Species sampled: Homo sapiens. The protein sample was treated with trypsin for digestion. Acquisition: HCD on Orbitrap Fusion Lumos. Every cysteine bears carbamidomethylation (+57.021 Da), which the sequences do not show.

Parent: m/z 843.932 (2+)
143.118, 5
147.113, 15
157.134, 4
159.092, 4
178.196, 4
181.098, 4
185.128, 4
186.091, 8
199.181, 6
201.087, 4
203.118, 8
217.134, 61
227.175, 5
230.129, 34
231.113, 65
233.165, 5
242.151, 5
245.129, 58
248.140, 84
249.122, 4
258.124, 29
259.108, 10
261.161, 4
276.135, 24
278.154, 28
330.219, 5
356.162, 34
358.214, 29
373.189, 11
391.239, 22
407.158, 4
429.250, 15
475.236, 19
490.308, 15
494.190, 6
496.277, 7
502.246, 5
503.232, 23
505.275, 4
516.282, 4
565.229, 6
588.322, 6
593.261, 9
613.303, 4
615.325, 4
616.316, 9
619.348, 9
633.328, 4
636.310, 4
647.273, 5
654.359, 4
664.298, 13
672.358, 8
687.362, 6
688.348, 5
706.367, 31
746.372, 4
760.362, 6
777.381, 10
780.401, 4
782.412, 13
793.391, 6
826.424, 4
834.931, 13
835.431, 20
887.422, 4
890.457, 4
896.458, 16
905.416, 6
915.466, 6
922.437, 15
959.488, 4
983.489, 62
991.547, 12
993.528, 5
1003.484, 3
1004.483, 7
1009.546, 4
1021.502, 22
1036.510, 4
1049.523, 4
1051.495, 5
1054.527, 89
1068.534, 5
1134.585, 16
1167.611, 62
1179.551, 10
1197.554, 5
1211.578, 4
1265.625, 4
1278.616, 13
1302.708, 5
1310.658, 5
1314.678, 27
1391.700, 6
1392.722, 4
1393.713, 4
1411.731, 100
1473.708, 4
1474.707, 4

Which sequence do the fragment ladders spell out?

The precursor, m/z 843.932 with charge state 2+, has neutral mass 1685.849 Da.

The y ladder begins at 19.018 (water plus a proton) and is read from the C-terminus:
y1 147.113: +128.095 = K
y2 278.154: +131.041 = M
y3 391.239: +113.085 = L/I
y4 490.308: +99.069 = V
y5 619.348: +129.040 = E
y6 782.412: +163.064 = Y
y7 896.458: +114.046 = N
y8 983.489: +87.031 = S
y9 1054.527: +71.038 = A
y10 1167.611: +113.084 = L/I
y11 1314.678: +147.067 = F
y12 1411.731: +97.053 = P
From the last y ion to the intact peptide (MH+): 275.13 = possibly F + Q, or K + M(+15.99) (order not shown)

Stepping through the b ions from the N-terminus, beginning from a proton (1.007):
b2 276.135: +275.128 = possibly F + Q, or K + M(+15.99) (order not shown)
b3 373.189: +97.054 = P
b? 1197.554: +824.365 = a stretch that the mass alone does not identify

So far the sequence reads [gap 275.128]PFLASNYEVLMK, with masses in place of the unread parts. Mass does not tell L from I, so L stands for either.

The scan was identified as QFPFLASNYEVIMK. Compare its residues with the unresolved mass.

275.128: QF, 275.127 by calculation
Calculated mass 1685.849 Da; observed 1685.849 Da.

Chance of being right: 99%
Peak labels: y1+ 147.113, y2+ 278.154, y3+ 391.239, y4+ 490.308, y5+ 619.348, y6+ 782.412, y7+ 896.458, y8+ 983.489, y9+ 1054.527, y10+ 1167.611, y11+ 1314.678, y12+ 1411.731, y12++ 706.367, b2+ 276.135, b3+ 373.189, b10+ 1197.554, y9-H2O+ 1036.510, y12-H2O+ 1393.713, b2-H2O+ 258.124, b2-NH3+ 259.108, b3-NH3+ 356.162, b4-H2O+ 502.246, b4-NH3+ 503.232, b5-H2O+ 615.325, b5-NH3+ 616.316, b9-NH3+ 1051.495, b10-H2O+ 1179.551, b11-H2O+ 1278.616, b12-H2O+ 1391.700, a2+ 248.140, parent-H2O++ 834.931, int(LA-CO) 157.134, int(LA) 185.128, int(FP-CO) 217.134, int(FL-CO) 233.165, int(FP) 245.129, int(FL) 261.161, int(PFL) 358.214, int(NYE) 407.158, int(PFLA) 429.250, int(SNYE) 494.190, int(PFLAS) 516.282, parent-H2O++ M+1 835.431